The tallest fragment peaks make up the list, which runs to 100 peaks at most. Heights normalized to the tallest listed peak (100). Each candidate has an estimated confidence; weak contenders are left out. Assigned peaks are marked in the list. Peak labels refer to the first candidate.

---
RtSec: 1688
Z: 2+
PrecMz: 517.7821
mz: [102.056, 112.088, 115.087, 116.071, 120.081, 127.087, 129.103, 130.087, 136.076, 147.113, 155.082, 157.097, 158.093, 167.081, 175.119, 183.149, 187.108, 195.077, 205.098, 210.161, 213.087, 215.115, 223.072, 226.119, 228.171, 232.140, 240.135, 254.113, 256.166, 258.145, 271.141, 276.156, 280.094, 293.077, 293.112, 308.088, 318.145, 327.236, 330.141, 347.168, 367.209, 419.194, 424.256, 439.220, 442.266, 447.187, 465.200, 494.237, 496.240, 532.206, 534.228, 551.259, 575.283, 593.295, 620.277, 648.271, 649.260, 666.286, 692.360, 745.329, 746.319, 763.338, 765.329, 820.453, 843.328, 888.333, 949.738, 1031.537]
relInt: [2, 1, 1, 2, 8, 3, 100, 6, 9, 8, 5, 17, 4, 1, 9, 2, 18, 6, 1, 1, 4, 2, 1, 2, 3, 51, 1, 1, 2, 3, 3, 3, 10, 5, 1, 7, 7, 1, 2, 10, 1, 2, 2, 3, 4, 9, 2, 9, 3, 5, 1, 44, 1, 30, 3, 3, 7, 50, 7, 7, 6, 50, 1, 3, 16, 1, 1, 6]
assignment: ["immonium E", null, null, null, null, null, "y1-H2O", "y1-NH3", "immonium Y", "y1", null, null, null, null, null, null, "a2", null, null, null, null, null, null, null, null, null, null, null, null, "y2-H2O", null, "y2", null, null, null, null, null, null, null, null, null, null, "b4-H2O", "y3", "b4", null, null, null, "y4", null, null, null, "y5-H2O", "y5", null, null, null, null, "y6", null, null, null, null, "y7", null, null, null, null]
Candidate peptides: {"DVKVPGYEK": "very strong, 99%"}
Elemental formula: C47H75N11O15
Calculated mass: 1033.5444 Da
Error: +5.1 ppm
Explained intensity: 33%
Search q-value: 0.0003
Measured neutral mass: 1033.550 Da
Stretches of unproven order: D1-V2

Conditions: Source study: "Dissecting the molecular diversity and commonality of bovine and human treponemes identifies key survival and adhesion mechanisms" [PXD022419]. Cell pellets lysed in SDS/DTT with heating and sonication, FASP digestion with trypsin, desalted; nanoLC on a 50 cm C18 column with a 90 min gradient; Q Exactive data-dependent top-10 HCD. Experimental condition: material: cell pellet. Protease used: trypsin. Instrument: Q Exactive.